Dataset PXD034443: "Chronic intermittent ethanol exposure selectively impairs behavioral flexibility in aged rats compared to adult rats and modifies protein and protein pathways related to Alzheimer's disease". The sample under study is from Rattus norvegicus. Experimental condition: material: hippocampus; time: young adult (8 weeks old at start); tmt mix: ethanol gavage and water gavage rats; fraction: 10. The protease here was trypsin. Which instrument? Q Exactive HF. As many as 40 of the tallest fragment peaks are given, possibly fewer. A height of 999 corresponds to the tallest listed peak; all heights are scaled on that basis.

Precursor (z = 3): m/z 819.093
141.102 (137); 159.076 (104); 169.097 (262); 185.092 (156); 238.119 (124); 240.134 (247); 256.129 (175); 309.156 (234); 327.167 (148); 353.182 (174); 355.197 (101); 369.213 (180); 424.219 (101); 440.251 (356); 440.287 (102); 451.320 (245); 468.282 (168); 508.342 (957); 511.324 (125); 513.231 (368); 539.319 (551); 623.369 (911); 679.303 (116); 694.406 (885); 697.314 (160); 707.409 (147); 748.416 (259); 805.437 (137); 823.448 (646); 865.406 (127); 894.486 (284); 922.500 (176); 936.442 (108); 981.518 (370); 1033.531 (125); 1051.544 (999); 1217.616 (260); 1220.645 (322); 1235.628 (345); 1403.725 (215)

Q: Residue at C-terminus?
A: Lysine, i.e. K.

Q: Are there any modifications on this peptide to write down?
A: Yes, report a TMTpro tag on K23.

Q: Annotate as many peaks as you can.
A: y1 +K(+304.21) at 451.320, y2 +G at 508.342, y3 +D at 623.369, y4 +A at 694.406, y5 +E at 823.448, y6 +A at 894.486, y7 +S at 981.518, y10 +PAA at 1220.645, b4 at 355.197, b5 +L at 468.282, b6 +A at 539.319, b8 +PA at 707.409, b10 +SQ at 922.500, b11 +E at 1051.544, b13 +PS at 1235.628, b15 +PA at 1403.725, y5-H2O at 805.437, b11-H2O at 1033.531, b13-H2O at 1217.616, a5 at 440.287, a6 at 511.324, internal-AP-CO at 141.102, internal-SA at 159.076, internal-AP at 169.097, internal-PS at 185.092, internal-PSA-H2O at 238.119, internal-APA at 240.134, internal-PSA at 256.129, internal-APAS at 327.167, internal-PSPA at 353.182, internal-PSAL at 369.213, internal-PSPAA at 424.219, internal-PSALA at 440.251, internal-PASQE at 513.231

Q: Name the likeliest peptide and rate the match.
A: VPSALAPASQEPSPAASAEADGK(+304.21), very high

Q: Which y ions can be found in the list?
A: y1, y2, y3, y4, y5, y6, y7 and y10.

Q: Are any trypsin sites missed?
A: None were missed.